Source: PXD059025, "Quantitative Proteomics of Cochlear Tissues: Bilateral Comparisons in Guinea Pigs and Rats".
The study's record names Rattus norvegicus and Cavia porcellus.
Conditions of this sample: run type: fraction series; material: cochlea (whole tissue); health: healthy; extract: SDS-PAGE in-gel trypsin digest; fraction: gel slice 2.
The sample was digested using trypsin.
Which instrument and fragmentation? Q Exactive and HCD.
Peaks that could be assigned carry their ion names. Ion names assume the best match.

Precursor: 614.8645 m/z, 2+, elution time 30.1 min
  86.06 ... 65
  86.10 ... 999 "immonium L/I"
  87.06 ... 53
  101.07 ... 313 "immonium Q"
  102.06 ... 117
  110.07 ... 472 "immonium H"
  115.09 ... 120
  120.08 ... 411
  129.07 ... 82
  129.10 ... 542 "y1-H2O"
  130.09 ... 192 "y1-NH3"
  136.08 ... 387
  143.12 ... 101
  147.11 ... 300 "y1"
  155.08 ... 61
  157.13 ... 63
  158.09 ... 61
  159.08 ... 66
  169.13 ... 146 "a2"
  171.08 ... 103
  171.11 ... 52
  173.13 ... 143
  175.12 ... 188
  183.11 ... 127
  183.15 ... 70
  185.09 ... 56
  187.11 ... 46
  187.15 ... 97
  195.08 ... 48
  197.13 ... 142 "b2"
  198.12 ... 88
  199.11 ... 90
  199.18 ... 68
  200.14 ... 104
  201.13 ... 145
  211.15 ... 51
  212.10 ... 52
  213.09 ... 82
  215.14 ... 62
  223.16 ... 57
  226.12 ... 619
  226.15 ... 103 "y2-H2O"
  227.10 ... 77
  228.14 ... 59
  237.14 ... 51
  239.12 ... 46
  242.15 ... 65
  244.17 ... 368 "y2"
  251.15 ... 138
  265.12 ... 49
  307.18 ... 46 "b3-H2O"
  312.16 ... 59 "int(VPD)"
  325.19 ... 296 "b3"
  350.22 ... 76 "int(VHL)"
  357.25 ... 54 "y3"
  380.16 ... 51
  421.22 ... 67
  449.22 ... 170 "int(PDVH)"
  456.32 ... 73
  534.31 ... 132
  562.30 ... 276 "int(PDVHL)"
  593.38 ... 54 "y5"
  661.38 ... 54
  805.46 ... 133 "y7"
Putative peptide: VPQVPDVHLPK [99%]
Mass error: +13.7 ppm | Share of listed intensity explained: 50% | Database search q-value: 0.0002 | Protein match: Periaxin (Prx, Q63425) | Residues: 702-712 | Species: Rattus norvegicus | Observed mass: 1227.714 Da